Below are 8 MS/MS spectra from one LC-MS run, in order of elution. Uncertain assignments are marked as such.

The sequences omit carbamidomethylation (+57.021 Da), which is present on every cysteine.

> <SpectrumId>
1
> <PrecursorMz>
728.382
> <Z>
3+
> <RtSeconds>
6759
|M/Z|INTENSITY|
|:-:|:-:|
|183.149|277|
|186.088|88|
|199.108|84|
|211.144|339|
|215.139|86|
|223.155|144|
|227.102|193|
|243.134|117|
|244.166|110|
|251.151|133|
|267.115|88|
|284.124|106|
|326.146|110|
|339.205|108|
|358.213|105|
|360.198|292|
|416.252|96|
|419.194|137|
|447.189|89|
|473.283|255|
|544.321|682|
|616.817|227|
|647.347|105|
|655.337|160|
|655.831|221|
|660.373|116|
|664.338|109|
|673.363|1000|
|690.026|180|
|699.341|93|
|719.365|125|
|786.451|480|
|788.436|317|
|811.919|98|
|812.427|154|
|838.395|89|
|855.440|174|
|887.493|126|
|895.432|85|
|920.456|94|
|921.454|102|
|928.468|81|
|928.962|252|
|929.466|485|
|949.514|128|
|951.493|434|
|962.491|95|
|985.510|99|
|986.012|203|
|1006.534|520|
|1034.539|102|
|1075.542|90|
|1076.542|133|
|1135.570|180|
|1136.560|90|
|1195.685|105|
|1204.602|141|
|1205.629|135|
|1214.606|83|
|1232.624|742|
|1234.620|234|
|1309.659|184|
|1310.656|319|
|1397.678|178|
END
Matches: {"KLGLTM[+15.9949]QYPEGYLEALANR": "secure, 99%"}
Modified residues: oxidation on M6 | Formula: C97H155N25O30S | Bonds covered: 11 of 18 | Stretches of unproven order: K1-M6, A17-R19
Ions assigned: 186.088 is int AN; 199.108 is int PE-CO; 215.139 is int LT; 227.102 is int PE; 243.134 is int LE; 284.124 is int PEG; 360.198 is y3; 419.194 is int GLTM[+15.9949]; 447.189 is int YPEG; 473.283 is y4; 544.321 is y5; 616.817 is y11(2+); 660.373 is b6; 673.363 is y6; 699.341 is b12(2+); 786.451 is y7; 788.436 is b7; 887.493 is b8-CH4SO; 949.514 is y8; 951.493 is b8; 1006.534 is y9; 1135.570 is y10; 1214.606 is y11-H2O; 1232.624 is y11; 1234.620 is b11; 1397.678 is b12

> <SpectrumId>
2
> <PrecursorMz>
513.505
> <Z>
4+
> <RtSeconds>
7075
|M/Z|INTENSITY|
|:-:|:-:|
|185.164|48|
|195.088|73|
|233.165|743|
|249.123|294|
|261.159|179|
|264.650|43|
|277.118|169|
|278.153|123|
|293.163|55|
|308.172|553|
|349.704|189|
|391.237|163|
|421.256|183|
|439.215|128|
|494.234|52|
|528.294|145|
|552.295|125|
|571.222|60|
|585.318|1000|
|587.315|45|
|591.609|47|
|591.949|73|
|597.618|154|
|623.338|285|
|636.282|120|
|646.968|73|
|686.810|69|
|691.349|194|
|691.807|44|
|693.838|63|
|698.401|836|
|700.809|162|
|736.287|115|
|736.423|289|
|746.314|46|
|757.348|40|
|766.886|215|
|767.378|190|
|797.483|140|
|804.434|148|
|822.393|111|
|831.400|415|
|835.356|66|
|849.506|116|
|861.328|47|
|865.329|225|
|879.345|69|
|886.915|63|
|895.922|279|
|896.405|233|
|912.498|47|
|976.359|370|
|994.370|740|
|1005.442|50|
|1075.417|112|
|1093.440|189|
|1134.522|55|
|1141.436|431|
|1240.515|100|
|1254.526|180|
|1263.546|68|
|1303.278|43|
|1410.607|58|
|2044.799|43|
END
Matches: {"LFEEFRDSDDVLGHIMK": "secure, 99%"}
Modified residues: none | Formula: C91H139N23O29S | Bonds covered: 10 of 16 | Stretches of unproven order: L1-F2, F5-D9, M16-K17
Ions assigned: 195.088 is int GH; 233.165 is a2; 249.123 is int FE-CO; 261.159 is b2; 264.650 is y4(2+); 277.118 is int FE; 278.153 is y2; 293.163 is y5(2+); 308.172 is int LGH; 349.704 is y6(2+); 391.237 is y3; 421.256 is int LGHI; 439.215 is int GHIM; 528.294 is y4; 585.318 is y5; 591.949 is b15(3+); 597.618 is y15(3+); 698.401 is y6; 766.886 is y13(2+); 822.393 is y14-H2O(2+); 831.400 is y14(2+); 886.915 is y15-H2O(2+); 895.922 is y15(2+); 912.498 is y8; 1254.526 is b10

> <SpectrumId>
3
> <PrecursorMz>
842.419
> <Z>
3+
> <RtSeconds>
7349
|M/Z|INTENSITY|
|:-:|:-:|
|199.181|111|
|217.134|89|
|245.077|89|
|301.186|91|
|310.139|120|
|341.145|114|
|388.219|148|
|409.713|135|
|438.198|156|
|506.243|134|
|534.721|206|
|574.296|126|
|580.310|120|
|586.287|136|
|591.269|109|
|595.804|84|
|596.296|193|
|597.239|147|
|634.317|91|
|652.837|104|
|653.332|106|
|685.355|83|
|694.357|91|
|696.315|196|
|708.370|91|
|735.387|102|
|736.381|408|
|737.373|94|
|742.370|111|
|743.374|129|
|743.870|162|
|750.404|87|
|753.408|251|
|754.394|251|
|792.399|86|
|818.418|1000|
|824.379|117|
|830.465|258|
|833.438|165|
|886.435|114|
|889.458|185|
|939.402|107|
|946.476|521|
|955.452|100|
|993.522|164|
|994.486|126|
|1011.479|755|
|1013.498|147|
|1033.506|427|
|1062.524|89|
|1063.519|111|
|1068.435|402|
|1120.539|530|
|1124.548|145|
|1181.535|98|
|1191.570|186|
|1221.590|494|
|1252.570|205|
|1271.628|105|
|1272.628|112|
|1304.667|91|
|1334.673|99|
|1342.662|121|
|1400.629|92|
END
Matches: {"Q[+0.9840]LLHNFPPDQLTSSGAPFWSGPK": "uncertain, 60%", "QLLHN[+0.9840]FPPDQLTSSGAPFWSGPK": "outside chance, 35%"}
The peaks do not settle the modification site.
Ions assigned, assuming the first: 301.186 is y3; 310.139 is int PPD; 341.145 is int PDQ; 388.219 is y4; 409.713 is y7(2+); 438.198 is int PPDQ; 574.296 is y5; 596.296 is b10(2+); 652.837 is b11(2+); 694.357 is b12-H2O(2+); 736.381 is b6-H2O; 754.394 is b6; 818.418 is y7; 833.438 is b7-H2O; 886.435 is y17(2+); 889.458 is y8; 946.476 is y9; 1033.506 is y10; 1063.519 is b9; 1120.539 is y11; 1191.570 is b10; 1221.590 is y12; 1304.667 is b11; 1334.673 is y13

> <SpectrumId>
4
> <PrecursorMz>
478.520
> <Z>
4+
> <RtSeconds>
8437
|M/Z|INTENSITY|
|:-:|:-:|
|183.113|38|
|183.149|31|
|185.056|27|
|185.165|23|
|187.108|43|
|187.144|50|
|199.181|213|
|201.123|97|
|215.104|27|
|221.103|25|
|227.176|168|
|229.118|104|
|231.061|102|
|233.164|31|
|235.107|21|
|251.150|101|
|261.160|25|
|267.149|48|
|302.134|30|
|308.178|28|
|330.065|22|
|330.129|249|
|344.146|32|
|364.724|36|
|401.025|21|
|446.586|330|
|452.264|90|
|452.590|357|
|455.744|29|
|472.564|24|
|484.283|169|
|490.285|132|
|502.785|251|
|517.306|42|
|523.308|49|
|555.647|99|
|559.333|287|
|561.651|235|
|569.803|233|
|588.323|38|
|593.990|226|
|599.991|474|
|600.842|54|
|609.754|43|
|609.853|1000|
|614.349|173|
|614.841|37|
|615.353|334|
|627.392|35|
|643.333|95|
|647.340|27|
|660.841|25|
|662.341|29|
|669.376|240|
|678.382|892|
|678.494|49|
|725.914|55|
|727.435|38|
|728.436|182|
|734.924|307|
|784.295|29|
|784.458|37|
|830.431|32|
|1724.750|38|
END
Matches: {"IDDVLHTLTGAMSLLRR": "secure, 99%"}
Modified residues: none | Formula: C82H143N25O25S | Bonds covered: 9 of 16 | Stretches of unproven order: G10-R17
Ions assigned: 187.108 is int DV-CO; 199.181 is int LL-CO; 201.123 is a2; 215.104 is int DV; 227.176 is int LL; 229.118 is b2; 231.061 is int DD; 251.150 is int LH; 330.129 is int DDV; 344.146 is b3; 452.264 is y8(2+); 452.590 is y12(3+); 490.285 is y13(3+); 502.785 is y9(2+); 523.308 is y14(3+); 559.333 is y10(2+); 561.651 is y15(3+); 599.991 is y16(3+); 600.842 is y11-H2O(2+); 609.853 is y11(2+); 627.392 is y5-NH3; 669.376 is y12-H2O(2+); 678.382 is y12(2+); 725.914 is y13-H2O(2+); 734.924 is y13(2+); 784.458 is y14(2+)

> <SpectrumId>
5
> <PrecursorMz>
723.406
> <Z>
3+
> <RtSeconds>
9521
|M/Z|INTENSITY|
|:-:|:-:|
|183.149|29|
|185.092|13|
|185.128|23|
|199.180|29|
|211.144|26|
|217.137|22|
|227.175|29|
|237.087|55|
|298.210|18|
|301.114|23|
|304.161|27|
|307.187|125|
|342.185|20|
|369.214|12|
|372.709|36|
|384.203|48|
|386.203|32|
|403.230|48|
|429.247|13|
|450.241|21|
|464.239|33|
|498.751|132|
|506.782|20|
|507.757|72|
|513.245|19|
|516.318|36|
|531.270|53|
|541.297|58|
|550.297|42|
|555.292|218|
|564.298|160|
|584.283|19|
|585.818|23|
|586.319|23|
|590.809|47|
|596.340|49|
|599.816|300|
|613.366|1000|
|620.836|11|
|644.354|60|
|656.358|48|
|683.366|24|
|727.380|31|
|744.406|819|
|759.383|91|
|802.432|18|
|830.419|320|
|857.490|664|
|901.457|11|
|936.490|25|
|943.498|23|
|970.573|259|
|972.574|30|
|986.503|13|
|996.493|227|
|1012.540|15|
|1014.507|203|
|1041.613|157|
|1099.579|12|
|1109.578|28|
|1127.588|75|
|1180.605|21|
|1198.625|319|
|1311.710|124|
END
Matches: {"FVHFIDAPSLALIMPIVQ[+0.9840]R": "secure, 99%"}
Modified residues: deamidation on Q18 | Formula: C103H162N24O25S | Bonds covered: 15 of 18 | Stretches of unproven order: F1-H3, Q18-R19
Ions assigned: 183.149 is int PI-CO; 185.092 is int PS; 185.128 is int LA; 199.180 is int LI-CO; 211.144 is int PI; 227.175 is int LI; 298.210 is int LAL; 304.161 is y2; 307.187 is y5(2+); 342.185 is int IMP; 369.214 is int APSL; 372.709 is y6(2+); 384.203 is b3; 386.203 is y3-NH3; 403.230 is y3; 429.247 is y7(2+); 464.239 is b8(2+); 498.751 is b9-H2O(2+); 507.757 is b9(2+); 513.245 is int HFID; 516.318 is y4; 531.270 is b4; 555.292 is b10-H2O(2+); 564.298 is b10(2+); 590.809 is b11-H2O(2+); 596.340 is y5-NH3; 599.816 is b11(2+); 613.366 is y5; 644.354 is b5; 656.358 is b12(2+); 727.380 is y6-NH3; 744.406 is y6; 759.383 is b6; 830.419 is b7; 857.490 is y7; 970.573 is y8; 986.503 is a9; 996.493 is b9-H2O; 1014.507 is b9; 1041.613 is y9; 1109.578 is b10-H2O; 1127.588 is b10; 1180.605 is b11-H2O; 1198.625 is b11; 1311.710 is b12

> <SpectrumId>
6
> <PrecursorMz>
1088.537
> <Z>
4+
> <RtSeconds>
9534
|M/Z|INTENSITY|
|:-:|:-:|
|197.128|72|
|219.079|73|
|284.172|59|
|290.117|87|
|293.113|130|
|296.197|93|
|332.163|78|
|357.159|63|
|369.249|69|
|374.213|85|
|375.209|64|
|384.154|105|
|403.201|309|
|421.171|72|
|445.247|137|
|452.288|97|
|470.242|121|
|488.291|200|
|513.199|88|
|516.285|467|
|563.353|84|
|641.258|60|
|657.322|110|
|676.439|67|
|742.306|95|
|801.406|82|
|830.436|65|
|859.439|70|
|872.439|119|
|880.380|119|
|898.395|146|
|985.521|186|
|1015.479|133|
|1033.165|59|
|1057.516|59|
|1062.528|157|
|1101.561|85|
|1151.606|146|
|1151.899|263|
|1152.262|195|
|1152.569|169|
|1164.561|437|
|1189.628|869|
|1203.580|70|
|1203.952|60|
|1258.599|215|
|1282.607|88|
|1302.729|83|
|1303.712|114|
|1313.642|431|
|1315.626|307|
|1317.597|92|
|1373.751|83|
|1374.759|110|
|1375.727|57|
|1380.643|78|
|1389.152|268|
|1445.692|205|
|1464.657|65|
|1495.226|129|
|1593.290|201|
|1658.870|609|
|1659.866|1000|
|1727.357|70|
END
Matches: {"GYYEQTGVGPLPVVLFNGMPFEREQLDPDELETITMHK selected as M+1": "probable, 90%"}
Modified residues: none | Formula: C196H297N47O61S2 | Bonds covered: 16 of 37 | Stretches of unproven order: G1-Y3, G7-V8, G9-L11, P12-V13, G18-M19, P20-D27, P28-D29, E30-L31, E32-M36, H37-K38
Ions assigned: 284.172 is y2; 296.197 is int PVV; 384.154 is b3; 421.171 is int YEQ; 513.199 is b4; 641.258 is b5; 657.322 is y11(2+); 742.306 is b6; 859.439 is y7; 880.380 is b8-H2O; 898.395 is b8; 1062.528 is y27(3+); 1101.561 is y9; 1164.561 is y19(2+); 1258.599 is y21(2+); 1313.642 is y11; 1315.626 is y22(2+); 1380.643 is y23-NH3(2+); 1389.152 is y23(2+); 1445.692 is y24(2+); 1495.226 is y25(2+); 1593.290 is y27(2+)

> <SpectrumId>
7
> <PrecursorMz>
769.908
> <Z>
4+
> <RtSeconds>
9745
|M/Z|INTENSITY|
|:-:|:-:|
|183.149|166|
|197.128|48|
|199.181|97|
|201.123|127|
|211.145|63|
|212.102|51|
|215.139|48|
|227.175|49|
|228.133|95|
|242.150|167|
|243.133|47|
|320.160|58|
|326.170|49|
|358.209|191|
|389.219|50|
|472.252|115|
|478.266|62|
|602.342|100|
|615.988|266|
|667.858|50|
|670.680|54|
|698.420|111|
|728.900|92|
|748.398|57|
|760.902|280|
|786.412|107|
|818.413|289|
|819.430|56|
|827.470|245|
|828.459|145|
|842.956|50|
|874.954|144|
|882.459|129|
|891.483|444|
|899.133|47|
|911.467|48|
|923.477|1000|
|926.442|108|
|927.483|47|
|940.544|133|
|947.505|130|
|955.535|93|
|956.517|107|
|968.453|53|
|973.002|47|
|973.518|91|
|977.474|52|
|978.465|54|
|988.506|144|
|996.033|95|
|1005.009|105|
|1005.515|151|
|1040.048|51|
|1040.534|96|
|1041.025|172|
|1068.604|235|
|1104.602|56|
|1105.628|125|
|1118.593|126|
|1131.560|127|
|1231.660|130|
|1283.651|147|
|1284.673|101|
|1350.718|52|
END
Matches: {"IPTAKPELFAYPLDWSIVDSILM[+15.9949]ERR": "probable, 90%"}
Modified residues: oxidation on M23 | Formula: C142H222N34O40S | Bonds covered: 10 of 25 | Stretches of unproven order: T3-K5, P6-F9, S16-R26
Ions assigned: 183.149 is a2; 211.145 is b2; 326.170 is int PLD; 615.988 is y15(3+); 667.858 is y11(2+); 728.900 is y12-CH4SO(2+); 760.902 is y12(2+); 786.412 is y13-CH4SO(2+); 818.413 is y13(2+); 842.956 is y14-CH4SO(2+); 874.954 is y14(2+); 891.483 is y15-CH4SO(2+); 923.477 is y15(2+); 988.506 is y25(3+); 1005.009 is y16(2+); 1005.515 is y16(2+) M+1; 1040.534 is y17(2+); 1068.604 is b10; 1231.660 is b11; 1283.651 is y21(2+)

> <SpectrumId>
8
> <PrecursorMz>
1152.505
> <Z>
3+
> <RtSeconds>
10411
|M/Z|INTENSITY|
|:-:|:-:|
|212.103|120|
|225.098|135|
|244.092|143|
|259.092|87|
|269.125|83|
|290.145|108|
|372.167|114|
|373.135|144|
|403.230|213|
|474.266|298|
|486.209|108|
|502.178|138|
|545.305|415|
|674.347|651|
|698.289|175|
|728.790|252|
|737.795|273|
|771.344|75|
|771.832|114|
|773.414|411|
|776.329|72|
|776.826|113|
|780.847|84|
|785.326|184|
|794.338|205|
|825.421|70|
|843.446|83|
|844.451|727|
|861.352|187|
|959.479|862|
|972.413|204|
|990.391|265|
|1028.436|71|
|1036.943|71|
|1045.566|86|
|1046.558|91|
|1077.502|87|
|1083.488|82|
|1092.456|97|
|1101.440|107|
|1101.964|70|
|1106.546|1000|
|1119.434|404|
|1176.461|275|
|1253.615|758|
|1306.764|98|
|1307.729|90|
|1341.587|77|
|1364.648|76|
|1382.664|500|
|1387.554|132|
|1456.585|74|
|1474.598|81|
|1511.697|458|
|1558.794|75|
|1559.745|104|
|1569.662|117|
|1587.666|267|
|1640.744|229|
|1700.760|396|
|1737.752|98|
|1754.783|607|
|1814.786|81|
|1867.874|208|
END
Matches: {"SHFGGPDYEEGPNSLINEEEFFDAVEAALDR selected as M+1": "probable, 90%"}
Modified residues: none | Formula: C152H216N38O55 | Bonds covered: 25 of 30 | Stretches of unproven order: S1-H2, P6-D7, P12-N13, D30-R31
Ions assigned: 212.103 is int PN; 225.098 is b2; 244.092 is int NE; 259.092 is int EE; 269.125 is int GPN; 290.145 is y2; 372.167 is b3; 373.135 is int NEE; 403.230 is y3; 474.266 is y4; 486.209 is b5; 502.178 is int NEEE; 545.305 is y5; 674.347 is y6; 698.289 is b7; 728.790 is b14-H2O(2+); 737.795 is b14(2+); 773.414 is y7; 785.326 is b15-H2O(2+); 794.338 is b15(2+); 844.451 is y8; 861.352 is b8; 959.479 is y9; 972.413 is b18(2+); 990.391 is b9; 1028.436 is b19-NH3(2+); 1036.943 is b19(2+); 1092.456 is b20-H2O(2+); 1106.546 is y10; 1119.434 is b10; 1176.461 is b11; 1253.615 is y11; 1364.648 is y12-H2O; 1382.664 is y12; 1387.554 is b13; 1456.585 is b14-H2O; 1474.598 is b14; 1511.697 is y13; 1569.662 is b15-H2O; 1587.666 is b15; 1640.744 is y14; 1700.760 is b16; 1737.752 is y15-NH3; 1754.783 is y15; 1814.786 is b17; 1867.874 is y16

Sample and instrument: Origin (species): Homo sapiens. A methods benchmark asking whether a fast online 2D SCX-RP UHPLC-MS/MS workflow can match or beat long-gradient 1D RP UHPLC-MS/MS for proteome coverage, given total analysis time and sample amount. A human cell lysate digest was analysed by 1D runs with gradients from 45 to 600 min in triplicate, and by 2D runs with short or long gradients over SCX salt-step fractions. Experimental condition: run type: fraction series; material: cell lysate tryptic digest; method: 2D SCX-RP UHPLC-MS/MS, long gradients; fraction: SCX 100 mM salt step. Protein digestion was performed with trypsin. Fragmentation technique: HCD.